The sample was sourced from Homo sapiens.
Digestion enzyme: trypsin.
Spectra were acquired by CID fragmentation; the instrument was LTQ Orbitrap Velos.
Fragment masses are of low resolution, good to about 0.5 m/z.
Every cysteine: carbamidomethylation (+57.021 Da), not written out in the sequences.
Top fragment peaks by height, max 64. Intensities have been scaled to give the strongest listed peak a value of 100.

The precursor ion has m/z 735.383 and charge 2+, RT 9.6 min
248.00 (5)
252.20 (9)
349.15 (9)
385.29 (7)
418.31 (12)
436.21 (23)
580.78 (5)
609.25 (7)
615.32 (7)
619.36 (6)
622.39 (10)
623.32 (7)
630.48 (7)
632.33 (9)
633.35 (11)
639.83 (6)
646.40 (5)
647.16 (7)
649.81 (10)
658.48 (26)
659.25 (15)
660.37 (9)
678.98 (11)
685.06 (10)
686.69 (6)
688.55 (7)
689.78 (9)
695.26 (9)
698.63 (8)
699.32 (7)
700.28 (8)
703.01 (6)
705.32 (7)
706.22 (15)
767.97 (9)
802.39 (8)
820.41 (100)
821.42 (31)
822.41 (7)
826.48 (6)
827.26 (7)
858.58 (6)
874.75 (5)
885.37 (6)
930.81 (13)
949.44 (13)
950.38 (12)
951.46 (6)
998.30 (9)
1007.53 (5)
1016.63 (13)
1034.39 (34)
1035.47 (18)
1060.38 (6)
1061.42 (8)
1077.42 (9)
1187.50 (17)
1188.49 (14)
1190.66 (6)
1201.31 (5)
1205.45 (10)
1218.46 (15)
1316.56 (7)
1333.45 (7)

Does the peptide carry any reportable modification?
Yes (a heavy SILAC label on K1 and a heavy SILAC label on K13).

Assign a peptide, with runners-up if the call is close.
- K[+8.0142]QQQEPTGEPSPK[+8.0142] | 99%

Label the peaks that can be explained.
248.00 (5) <b2-NH3>
252.20 (9) <y2>
349.15 (9) <?>
385.29 (7) <?>
418.31 (12) <y4-H2O>
436.21 (23) <y4>
580.78 (5) <?>
609.25 (7) <?>
615.32 (7) <?>
619.36 (6) <?>
622.39 (10) <y6>
623.32 (7) <?>
630.48 (7) <?>
632.33 (9) <b5-H2O>
633.35 (11) <b5-NH3>
639.83 (6) <?>
646.40 (5) <?>
647.16 (7) <?>
649.81 (10) <?>
658.48 (26) <b12^2 or y12-H2O^2>
659.25 (15) <?>
660.37 (9) <?>
678.98 (11) <?>
685.06 (10) <?>
686.69 (6) <?>
688.55 (7) <?>
689.78 (9) <?>
695.26 (9) <?>
698.63 (8) <?>
699.32 (7) <?>
700.28 (8) <?>
703.01 (6) <?>
705.32 (7) <y7-H2O>
706.22 (15) <y7-NH3>
767.97 (9) <?>
802.39 (8) <y8-H2O>
820.41 (100) <y8>
821.42 (31) <y8 M+1>
822.41 (7) <?>
826.48 (6) <?>
827.26 (7) <?>
858.58 (6) <?>
874.75 (5) <?>
885.37 (6) <?>
930.81 (13) <?>
949.44 (13) <y9>
950.38 (12) <?>
951.46 (6) <?>
998.30 (9) <?>
1007.53 (5) <?>
1016.63 (13) <b9-H2O>
1034.39 (34) <b9>
1035.47 (18) <b9 M+1>
1060.38 (6) <y10-NH3>
1061.42 (8) <?>
1077.42 (9) <y10>
1187.50 (17) <y11-H2O>
1188.49 (14) <y11-H2O M+1>
1190.66 (6) <?>
1201.31 (5) <?>
1205.45 (10) <y11>
1218.46 (15) <b11>
1316.56 (7) <y12-NH3>
1333.45 (7) <?>

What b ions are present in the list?
b9 and b11.